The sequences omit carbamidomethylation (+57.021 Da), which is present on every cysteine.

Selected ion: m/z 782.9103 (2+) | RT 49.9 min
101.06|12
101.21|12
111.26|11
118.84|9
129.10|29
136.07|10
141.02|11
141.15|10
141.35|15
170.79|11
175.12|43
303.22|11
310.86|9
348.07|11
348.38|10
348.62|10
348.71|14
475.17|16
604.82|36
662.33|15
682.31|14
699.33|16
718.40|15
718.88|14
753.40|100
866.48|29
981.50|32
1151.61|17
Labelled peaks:
175.12 → y1
303.22 → y2
753.40 → y6
866.48 → y7
981.50 → y8
1151.61 → y10
604.82 → y11++
662.33 → y12++
718.88 → y13++
699.33 → b8
Proposed sequence: GALDGGLDIPHSEKR, 0.99
Modifications: none
Calculated mass: 1563.8005 Da
Error: +3.5 ppm
Matched intensity: 58%
Neutral mass: 1563.806 Da

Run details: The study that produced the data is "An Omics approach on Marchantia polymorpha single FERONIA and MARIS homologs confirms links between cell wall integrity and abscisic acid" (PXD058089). Origin (species): Marchantia polymorpha. Sample conditions: run type: fraction series; material: thallus with rhizoids; pooled conditions: Tak-1, Tak-2, Mpfer-1, Mpmri-1; extract: strong cation exchange fractionation; fraction: SCX fraction 8. Protein cleavage by trypsin. MS2 spectra: HCD, acquired on Q Exactive Plus.